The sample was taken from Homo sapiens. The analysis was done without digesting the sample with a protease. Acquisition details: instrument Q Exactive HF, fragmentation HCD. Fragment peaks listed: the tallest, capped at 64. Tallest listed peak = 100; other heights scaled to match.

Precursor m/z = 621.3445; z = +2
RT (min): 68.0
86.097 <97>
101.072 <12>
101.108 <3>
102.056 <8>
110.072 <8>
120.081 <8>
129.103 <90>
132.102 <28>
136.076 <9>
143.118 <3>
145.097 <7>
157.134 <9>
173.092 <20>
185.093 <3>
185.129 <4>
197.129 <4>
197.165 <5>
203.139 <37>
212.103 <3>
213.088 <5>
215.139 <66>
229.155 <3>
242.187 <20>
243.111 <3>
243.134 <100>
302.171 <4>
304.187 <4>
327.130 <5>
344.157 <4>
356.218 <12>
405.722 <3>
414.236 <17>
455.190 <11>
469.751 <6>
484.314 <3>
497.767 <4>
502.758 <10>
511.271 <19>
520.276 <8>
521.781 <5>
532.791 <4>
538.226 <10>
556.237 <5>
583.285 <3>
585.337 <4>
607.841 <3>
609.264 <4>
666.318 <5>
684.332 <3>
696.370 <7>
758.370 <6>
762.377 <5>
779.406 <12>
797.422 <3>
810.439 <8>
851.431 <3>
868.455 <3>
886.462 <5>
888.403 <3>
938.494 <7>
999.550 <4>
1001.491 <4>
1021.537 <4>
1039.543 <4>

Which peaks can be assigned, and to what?
132.102 → y1
203.139 → y2
304.187 → y3
758.370 → y7
886.462 → y8
999.550 → y9
243.134 → b2
356.218 → b3
484.314 → b4
810.439 → b7
405.722 → b7^2+
938.494 → b8
469.751 → b8^2+
1039.543 → b9
520.276 → b9^2+
185.129 → y2-H2O
414.236 → y4-H2O
868.455 → y8-H2O
1021.537 → b9-H2O
511.271 → b9-H2O^2+
215.139 → a2
145.097 → internal TA-CO
173.092 → internal TA
185.093 → internal PD-CO
213.088 → internal PD
242.187 → internal LK
243.111 → internal NQ
327.130 → internal PDN
344.157 → internal NQT
455.190 → internal PDNQ
556.237 → internal PDNQT
86.097 → Imm-L/I
101.072 → Imm-Q
101.108 → Imm-K
102.056 → Imm-E

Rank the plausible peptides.
LELKPDNQTAL, 0.99